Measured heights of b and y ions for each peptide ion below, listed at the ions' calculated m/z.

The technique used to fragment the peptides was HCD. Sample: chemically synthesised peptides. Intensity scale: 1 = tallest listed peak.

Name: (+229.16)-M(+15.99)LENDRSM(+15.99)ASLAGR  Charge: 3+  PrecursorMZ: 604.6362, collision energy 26
> 175.119   0.280 [y(1)]
> 232.140   0.050 [y(2)]
> 303.178   0.040 [y(3)]
> 377.206   0.090 [b(1)]
> 404.703   0.050 [y(8) 2+]
> 416.262   0.070 [y(4)]
> 482.753   1.000 [y(9) 2+]
> 490.290   0.040 [b(2)]
> 502.755   0.220 [b(6) 2+]
> 540.267   0.050 [y(10) 2+]
> 597.288   0.530 [y(11) 2+]
> 619.332   0.280 [b(3)]
> 655.308   0.050 [b(9) 2+]
> 661.810   0.080 [y(12) 2+]
> 698.824   0.070 [b(10) 2+]
> 718.352   0.210 [y(13) 2+]
> 755.366   0.270 [b(11) 2+]
> 790.884   0.310 [b(12) 2+]
> 808.398   0.150 [y(8)]
> 819.395   0.370 [b(13) 2+]
> 848.402   0.320 [b(5)]

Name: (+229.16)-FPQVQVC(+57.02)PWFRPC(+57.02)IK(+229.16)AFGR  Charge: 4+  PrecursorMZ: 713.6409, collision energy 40
> 175.119   0.320 [y(1)]
> 232.140   0.030 [y(2)]
> 377.239   0.790 [b(1)]
> 379.209   0.040 [y(3)]
> 450.246   0.040 [y(4)]
> 474.291   0.040 [b(2)]
> 588.662   0.060 [y(12) 3+]
> 589.339   0.230 [y(8) 2+]
> 602.350   1.000 [b(3)]
> 642.006   0.070 [y(13) 3+]
> 675.029   0.030 [y(14) 3+]
> 701.418   0.380 [b(4)]
> 740.924   0.050 [y(10) 2+]
> 807.504   0.030 [y(5)]
> 825.775   0.060 [y(18) 3+]
> 829.477   0.340 [b(5)]
> 833.964   0.070 [y(11) 2+]
> 837.942   0.030 [b(11) 2+]
> 882.490   0.590 [y(12) 2+]
> 928.545   0.100 [b(6)]
> 962.505   0.360 [y(13) 2+]
> 1012.040   0.260 [y(14) 2+]
> 1076.069   0.240 [y(15) 2+]
> 1088.576   0.050 [b(7)]
> 1125.603   0.240 [y(16) 2+]
> 1177.671   0.220 [y(8)]
> 1189.632   0.070 [y(17) 2+]
> 1238.159   0.040 [y(18) 2+]

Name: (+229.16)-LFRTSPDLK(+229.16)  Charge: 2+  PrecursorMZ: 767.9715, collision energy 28
> 343.254   0.140 [b(1)]
> 376.276   0.290 [y(1)]
> 489.360   0.910 [y(2)]
> 523.314   0.030 [y(7) 2+]
> 523.795   0.140 [b(7) 2+]
> 596.848   0.040 [y(8) 2+]
> 646.424   0.100 [b(3)]
> 701.440   0.160 [y(4)]
> 747.471   0.080 [b(4)]
> 788.472   0.080 [y(5)]
> 834.503   0.050 [b(5)]
> 889.519   0.140 [y(6)]
> 1046.583   1.000 [b(7)]
> 1159.667   0.090 [b(8)]
> 1192.689   0.040 [y(8)]

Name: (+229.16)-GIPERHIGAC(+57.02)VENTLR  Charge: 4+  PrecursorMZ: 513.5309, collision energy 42
> 175.119   1.000 [y(1)]
> 287.192   0.520 [b(1)]
> 288.203   0.220 [y(2)]
> 307.182   0.120 [b(6) 3+]
> 363.884   0.100 [b(8) 3+]
> 387.563   0.020 [b(9) 3+]
> 389.251   0.240 [y(3)]
> 391.740   0.800 [b(5) 2+]
> 400.276   0.860 [b(2)]
> 460.269   0.920 [b(6) 2+]
> 503.294   0.660 [y(4)]
> 516.811   0.140 [b(7) 2+]
> 545.322   0.780 [b(8) 2+]
> 580.841   0.340 [b(9) 2+]
> 626.371   0.300 [b(4)]
> 632.336   0.540 [y(5)]
> 660.856   0.060 [b(10) 2+]
> 713.373   0.040 [y(12) 2+]
> 731.405   0.160 [y(6)]
> 782.472   0.160 [b(5)]
> 919.531   0.040 [b(6)]

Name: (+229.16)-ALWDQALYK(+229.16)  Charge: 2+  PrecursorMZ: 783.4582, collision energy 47
> 301.207   1.000 [b(1)]
> 376.276   0.200 [y(1)]
> 414.291   0.340 [b(2)]
> 539.339   0.120 [y(2)]
> 600.371   0.050 [b(3)]
> 652.423   0.040 [y(3)]
> 715.398   0.230 [b(4)]
> 723.460   0.020 [y(4)]
> 843.456   0.080 [b(5)]
> 851.519   0.010 [y(5)]
> 914.493   0.040 [b(6)]

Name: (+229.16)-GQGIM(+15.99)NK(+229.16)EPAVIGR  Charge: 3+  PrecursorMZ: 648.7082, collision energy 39
> 175.119   0.556 [y(1)]
> 232.140   0.167 [y(2)]
> 287.192   0.167 [b(1)]
> 345.224   0.111 [y(3)]
> 415.250   0.222 [b(2)]
> 444.293   0.111 [y(4)]
> 472.272   0.278 [b(3)]
> 549.845   0.056 [y(8) 2+]
> 585.356   0.333 [b(4)]
> 606.867   0.111 [y(9) 2+]
> 612.383   1.000 [y(6)]
> 666.871   0.167 [b(8) 2+]
> 741.425   0.111 [y(7)]
> 750.916   0.111 [b(10) 2+]
> 800.450   0.056 [b(11) 2+]

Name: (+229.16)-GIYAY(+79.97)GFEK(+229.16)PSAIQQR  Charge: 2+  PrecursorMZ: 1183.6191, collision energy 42
> 175.119   0.290 [y(1)]
> 287.192   1.000 [b(1)]
> 303.178   0.080 [y(2)]
> 400.276   0.730 [b(2)]
> 431.236   0.130 [y(3)]
> 544.320   0.090 [y(4)]
> 563.339   0.500 [b(3)]
> 578.854   0.030 [y(8) 2+]
> 615.357   0.100 [y(5)]
> 634.376   0.400 [b(4)]
> 643.375   0.020 [y(9) 2+]
> 702.389   0.060 [y(6)]
> 745.420   0.020 [y(11) 2+]
> 784.402   0.040 [b(9) 2+]
> 799.442   0.410 [y(7)]
> 877.406   0.100 [b(5)]
> 934.427   0.070 [b(6)]
> 1081.496   0.030 [b(7)]
> 1156.700   0.170 [y(8)]
> 1210.538   0.050 [b(8)]
> 1285.743   0.050 [y(9)]
> 1489.832   0.090 [y(11)]

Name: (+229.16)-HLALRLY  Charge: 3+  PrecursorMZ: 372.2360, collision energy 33
> 182.081   0.030 [y(1)]
> 184.118   0.190 [b(1) 2+]
> 240.660   0.050 [b(2) 2+]
> 276.179   0.030 [b(3) 2+]
> 295.165   0.030 [y(2)]
> 367.229   1.000 [b(1)]
> 410.771   0.050 [b(5) 2+]
> 451.266   0.070 [y(3)]
> 480.313   0.090 [b(2)]
> 551.350   0.040 [b(3)]
> 564.350   0.350 [y(4)]
> 635.388   0.530 [y(5)]
> 748.472   0.070 [y(6)]

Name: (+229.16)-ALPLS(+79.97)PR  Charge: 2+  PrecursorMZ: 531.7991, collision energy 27
> 175.119   0.030 [y(1)]
> 272.172   1.000 [y(2)]
> 301.207   0.030 [b(1)]
> 414.291   0.100 [b(2)]
> 624.428   0.010 [b(4)]
> 649.307   0.010 [y(5)]

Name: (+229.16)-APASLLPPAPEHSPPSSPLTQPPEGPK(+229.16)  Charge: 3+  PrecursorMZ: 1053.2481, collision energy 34
> 301.207   0.210 [b(1)]
> 376.276   0.170 [y(1)]
> 378.726   0.020 [y(5) 2+]
> 427.253   0.070 [y(6) 2+]
> 469.297   0.030 [b(3)]
> 473.328   0.130 [y(2)]
> 530.350   0.250 [y(3)]
> 556.329   0.160 [b(4)]
> 659.393   0.060 [y(4)]
> 669.413   0.430 [b(5)]
> 705.901   0.050 [b(12) 2+]
> 749.417   0.080 [b(13) 2+]
> 756.445   0.180 [y(5)]
> 782.497   0.810 [b(6)]
> 797.943   0.020 [b(14) 2+]
> 830.959   0.200 [y(14) 2+]
> 853.498   1.000 [y(6)]
> 879.550   0.040 [b(7)]
> 933.502   0.030 [b(17) 2+]
> 981.557   0.030 [y(7)]
> 1047.640   0.120 [b(9)]
> 1056.052   0.010 [y(18) 2+]
> 1082.604   0.050 [y(8)]
> 1188.624   0.070 [y(21) 2+]
> 1195.688   0.010 [y(9)]
> 1273.735   0.060 [b(11)]
> 1292.741   0.100 [y(10)]
> 1379.773   0.020 [y(11)]
> 1410.794   0.030 [b(12)]
> 1466.805   0.010 [y(12)]
> 1497.826   0.040 [b(13)]
> 1563.858   0.020 [y(13)]
> 1660.911   0.080 [y(14)]
> 1747.943   0.010 [y(15)]

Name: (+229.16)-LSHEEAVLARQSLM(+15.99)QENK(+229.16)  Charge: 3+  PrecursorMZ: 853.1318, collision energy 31
> 343.254   0.037 [b(1)]
> 831.464   0.185 [y(12) 2+]
> 832.470   1.000 [b(13) 2+]
> 1108.071   0.037 [y(17) 2+]

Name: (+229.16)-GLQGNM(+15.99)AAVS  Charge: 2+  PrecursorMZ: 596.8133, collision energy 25
> 205.118   0.524 [y(2)]
> 276.155   0.048 [y(3)]
> 400.276   0.048 [b(2)]
> 528.334   0.143 [b(3)]
> 699.399   0.286 [b(5)]
> 846.434   0.191 [b(6)]
> 917.471   0.286 [b(7)]
> 988.508   1.000 [b(8)]

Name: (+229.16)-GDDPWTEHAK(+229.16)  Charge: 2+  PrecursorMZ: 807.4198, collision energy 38
> 287.192   0.040 [b(1)]
> 376.276   0.200 [y(1)]
> 402.219   0.210 [b(2)]
> 447.313   0.230 [y(2)]
> 517.246   1.000 [b(3)]
> 549.301   0.030 [y(7) 2+]
> 584.372   0.220 [y(3)]
> 614.298   0.030 [b(4)]
> 713.414   0.080 [y(4)]
> 800.378   0.050 [b(5)]
> 814.462   0.070 [y(5)]
> 901.425   0.050 [b(6)]
> 1030.468   0.100 [b(7)]
> 1097.594   0.380 [y(7)]
> 1167.527   0.050 [b(8)]
> 1212.621   0.030 [y(8)]

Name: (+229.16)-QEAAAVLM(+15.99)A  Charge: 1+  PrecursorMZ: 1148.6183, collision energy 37
> 237.090   0.030 [y(2)]
> 350.174   0.020 [y(3)]
> 358.229   0.290 [b(1)]
> 487.271   0.510 [b(2)]
> 558.308   0.550 [b(3)]
> 629.346   0.840 [b(4)]
> 700.383   1.000 [b(5)]
> 799.451   0.410 [b(6)]
> 912.535   0.100 [b(7)]